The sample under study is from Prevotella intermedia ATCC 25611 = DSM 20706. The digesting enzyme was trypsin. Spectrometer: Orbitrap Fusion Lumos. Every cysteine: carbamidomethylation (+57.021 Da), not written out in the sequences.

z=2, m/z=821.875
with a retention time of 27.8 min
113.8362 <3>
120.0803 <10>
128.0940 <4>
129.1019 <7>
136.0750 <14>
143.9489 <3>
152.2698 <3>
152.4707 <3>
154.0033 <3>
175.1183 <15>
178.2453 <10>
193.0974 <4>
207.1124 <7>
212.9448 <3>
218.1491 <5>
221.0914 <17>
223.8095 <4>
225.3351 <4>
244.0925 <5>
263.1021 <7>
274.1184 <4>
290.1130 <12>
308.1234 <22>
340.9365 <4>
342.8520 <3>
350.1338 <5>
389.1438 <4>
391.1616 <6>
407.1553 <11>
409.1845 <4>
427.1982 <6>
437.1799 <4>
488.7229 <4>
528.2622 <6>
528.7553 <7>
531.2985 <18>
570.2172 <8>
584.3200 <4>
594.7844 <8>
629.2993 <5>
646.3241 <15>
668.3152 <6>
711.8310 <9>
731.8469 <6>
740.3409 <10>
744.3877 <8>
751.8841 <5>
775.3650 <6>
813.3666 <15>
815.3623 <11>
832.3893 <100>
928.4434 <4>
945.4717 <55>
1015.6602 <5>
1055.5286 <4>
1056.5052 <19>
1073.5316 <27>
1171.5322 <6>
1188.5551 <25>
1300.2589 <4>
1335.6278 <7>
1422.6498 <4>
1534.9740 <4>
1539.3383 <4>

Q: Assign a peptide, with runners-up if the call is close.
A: YGSFDQLGEDNNKR, 99%

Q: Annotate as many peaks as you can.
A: immonium F at 120.08 | immonium Y at 136.08 | y_1 at 175.12 | a_2 at 193.10 | b_2 at 221.09 | int(DQ) at 244.09 | int(FD) at 263.10 | b_3-18 at 290.11 | b_3 at 308.12 | int(SFD) at 350.13 | int(FDQ) at 391.16 | int(GSFD) at 407.16 | b_4-18 at 437.18 | y_9-18^2+ at 528.26 | y_9-17^2+ at 528.76 | y_4 at 531.30 | b_5 at 570.22 | y_10^2+ at 594.78 | y_5-17 at 629.30 | y_5 at 646.32 | y_11^2+ at 668.32 | y_12^2+ at 711.83 | y_13^2+ at 740.34 | y_6 at 775.37 | precursor-17^2+ at 813.37 | y_7-17 at 815.36 | y_7 at 832.39 | y_8-17 at 928.44 | y_8 at 945.47 | y_9-18 at 1055.53 | y_9-17 at 1056.51 | y_9 at 1073.53 | y_10-17 at 1171.53 | y_10 at 1188.56 | y_11 at 1335.63 | y_12 at 1422.65

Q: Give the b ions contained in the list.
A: b2, b3 and b5.

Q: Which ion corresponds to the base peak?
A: Peak m/z 832.3893 -> y_7: the last 7 residues (GEDNNKR), charge 1+.

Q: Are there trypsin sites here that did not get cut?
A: The peptide has 1, after K13.